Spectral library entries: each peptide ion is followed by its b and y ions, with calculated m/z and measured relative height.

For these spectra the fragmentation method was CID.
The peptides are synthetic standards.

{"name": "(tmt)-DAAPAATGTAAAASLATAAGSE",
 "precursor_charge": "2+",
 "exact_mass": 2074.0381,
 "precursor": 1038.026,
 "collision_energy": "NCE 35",
 "peak_list": [[345.197,9.1,"b(1)"],[363.151,1.5,"y(4)"],[416.234,7.6,"b(2)"],[434.188,3.0,"y(5)"],[487.271,27.3,"b(3)"],[535.236,4.5,"y(6)"],[606.273,9.1,"y(7)"],[655.361,9.1,"b(5)"],[719.357,6.1,"y(8)"],[726.398,42.4,"b(6)"],[806.389,28.8,"y(9)"],[827.446,9.1,"b(7)"],[877.426,15.1,"y(10)"],[884.468,6.1,"b(8)"],[948.463,15.1,"y(11)"],[985.515,10.6,"b(9)"],[1019.500,24.2,"y(12)"],[1056.552,19.7,"b(10)"],[1090.537,4.5,"y(13)"],[1127.589,19.7,"b(11)"],[1191.585,3.0,"y(14)"],[1198.627,27.3,"b(12)"],[1248.607,7.6,"y(15)"],[1269.664,100.0,"b(13)"],[1349.654,6.1,"y(16)"],[1356.696,10.6,"b(14)"],[1420.691,4.5,"y(17)"],[1469.780,16.7,"b(15)"],[1540.817,22.7,"b(16)"],[1588.781,27.3,"y(19)"],[1641.865,6.1,"b(17)"],[1659.818,1.5,"y(20)"],[1712.902,7.6,"b(18)"],[1730.856,1.5,"y(21)"]]}

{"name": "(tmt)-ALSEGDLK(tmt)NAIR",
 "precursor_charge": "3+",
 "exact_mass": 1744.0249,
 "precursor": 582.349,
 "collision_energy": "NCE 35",
 "peak_list": [[175.119,3.0,"y(1)"],[288.203,1.0,"y(2)"],[301.207,5.0,"b(1)"],[359.240,2.0,"y(3)"],[414.291,5.0,"b(2)"],[415.774,2.0,"y(5)(2+)"],[472.316,100.0,"y(6)(2+)"],[473.283,39.0,"y(4)"],[501.323,4.0,"b(3)"],[529.830,2.0,"y(7)(2+)"],[558.340,35.0,"y(8)(2+)"],[622.862,2.0,"y(9)(2+)"],[630.366,14.0,"b(4)"],[636.882,13.0,"b(8)(2+)"],[666.378,8.0,"y(10)(2+)"],[687.387,1.0,"b(5)"],[693.903,14.0,"b(9)(2+)"],[722.920,14.0,"y(11)(2+)"],[729.422,27.0,"b(10)(2+)"],[785.964,30.0,"b(11)(2+)"],[802.414,53.0,"b(6)"]]}

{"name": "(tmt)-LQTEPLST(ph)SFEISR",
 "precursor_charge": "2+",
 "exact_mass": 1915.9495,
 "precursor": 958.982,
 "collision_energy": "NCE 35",
 "peak_list": [[343.254,6.0,"b(1)"],[375.235,2.0,"y(3)"],[460.200,3.0,"y(7)(2+)"],[471.313,5.0,"b(2)"],[504.278,2.0,"y(4)"],[560.258,2.0,"y(9)(2+)"],[572.361,3.0,"b(3)"],[608.784,1.0,"y(10)(2+)"],[651.346,2.0,"y(5)"],[673.305,4.0,"y(11)(2+)"],[701.403,20.0,"b(4)"],[738.378,20.0,"y(6)"],[787.859,3.0,"y(13)(2+)"],[798.456,3.0,"b(5)"],[911.540,100.0,"b(6)"],[919.392,41.0,"y(7)"],[998.572,1.0,"b(7)"],[1006.424,1.0,"y(8)"],[1119.508,4.0,"y(9)"],[1179.586,1.0,"b(8)"],[1216.561,8.0,"y(10)"],[1266.618,1.0,"b(9)"],[1413.686,2.0,"b(10)"],[1446.651,2.0,"y(12)"],[1542.729,6.0,"b(11)"],[1574.710,2.0,"y(13)"],[1742.845,1.0,"b(13)"]]}

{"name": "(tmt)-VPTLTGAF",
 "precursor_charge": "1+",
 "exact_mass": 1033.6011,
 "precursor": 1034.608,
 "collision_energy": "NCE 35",
 "peak_list": [[294.145,1.0,"y(3)"],[329.239,26.0,"b(1)"],[395.193,6.0,"y(4)"],[426.291,3.0,"b(2)"],[508.277,4.0,"y(5)"],[527.339,14.0,"b(3)"],[640.423,34.0,"b(4)"],[706.377,100.0,"y(7)"],[741.471,45.0,"b(5)"],[798.492,34.0,"b(6)"],[869.529,95.0,"b(7)"]]}

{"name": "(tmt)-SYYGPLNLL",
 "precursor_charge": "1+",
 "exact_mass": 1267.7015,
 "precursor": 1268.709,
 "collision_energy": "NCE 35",
 "peak_list": [[480.266,18.0,"b(2)"],[569.366,3.0,"y(5)"],[626.387,3.0,"y(6)"],[643.329,45.0,"b(3)"],[700.350,37.0,"b(4)"],[789.451,4.0,"y(7)"],[797.403,5.0,"b(5)"],[910.487,30.0,"b(6)"],[952.514,3.0,"y(8)"],[1024.530,96.0,"b(7)"],[1137.614,100.0,"b(8)"]]}

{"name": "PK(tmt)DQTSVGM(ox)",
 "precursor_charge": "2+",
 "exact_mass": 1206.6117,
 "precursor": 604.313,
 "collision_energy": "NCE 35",
 "peak_list": [[223.075,44.1,"y(2)"],[322.143,20.6,"y(3)"],[349.705,13.2,"b(4)(2+)"],[400.229,17.7,"b(5)(2+)"],[409.175,19.1,"y(4)"],[443.745,20.6,"b(6)(2+)"],[455.318,22.1,"b(2)"],[493.279,39.7,"b(7)(2+)"],[510.223,14.7,"y(5)"],[521.790,36.8,"b(8)(2+)"],[555.787,5.9,"y(8)(2+)"],[570.345,39.7,"b(3)"],[638.281,8.8,"y(6)"],[698.403,32.3,"b(4)"],[753.308,7.4,"y(7)"],[799.451,50.0,"b(5)"],[886.483,48.5,"b(6)"],[985.552,100.0,"b(7)"],[1042.573,29.4,"b(8)"]]}

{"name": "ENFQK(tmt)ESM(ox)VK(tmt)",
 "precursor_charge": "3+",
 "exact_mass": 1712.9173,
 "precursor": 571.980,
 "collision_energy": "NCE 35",
 "peak_list": [[244.093,4.2,"b(2)"],[311.693,10.5,"y(3)(2+)"],[355.209,24.2,"y(4)(2+)"],[376.276,96.8,"y(1)"],[391.161,5.3,"b(3)"],[419.731,4.2,"y(5)(2+)"],[438.742,12.6,"b(5)(2+)"],[475.344,100.0,"y(2)"],[503.264,24.2,"b(6)(2+)"],[519.220,22.1,"b(4)"],[546.780,25.3,"b(7)(2+)"],[598.360,57.9,"y(6)(2+)"],[620.297,22.1,"b(8)(2+)"],[622.380,52.6,"y(3)"],[662.389,29.5,"y(7)(2+)"],[669.832,28.4,"b(9)(2+)"],[709.412,53.7,"y(4)"],[735.923,17.9,"y(8)(2+)"],[838.454,20.0,"y(5)"],[876.478,3.2,"b(5)"],[1005.520,4.2,"b(6)"],[1092.552,1.1,"b(7)"]]}